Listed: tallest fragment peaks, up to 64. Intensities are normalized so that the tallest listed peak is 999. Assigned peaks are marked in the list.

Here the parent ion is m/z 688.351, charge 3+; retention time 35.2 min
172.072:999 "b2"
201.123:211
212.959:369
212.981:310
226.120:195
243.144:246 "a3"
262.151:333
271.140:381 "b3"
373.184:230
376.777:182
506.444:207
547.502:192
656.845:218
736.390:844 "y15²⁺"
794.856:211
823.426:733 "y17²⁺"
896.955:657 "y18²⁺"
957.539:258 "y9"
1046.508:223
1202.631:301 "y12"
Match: GNVFSSPTASGTPNKETAGLK, 90%
Mods: none | Calculated mass: 2062.0331 Da | Bond coverage: 6 of 20 | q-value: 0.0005

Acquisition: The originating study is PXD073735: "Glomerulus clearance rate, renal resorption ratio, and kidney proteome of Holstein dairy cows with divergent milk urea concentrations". The sample originates from Bos taurus. Experimental condition: strain: German Holstein; material: kidney cortex and medulla; medium: total mixed ration, 15% crude protein. Digestion was done with trypsin. MS/MS acquired on Q Exactive HF.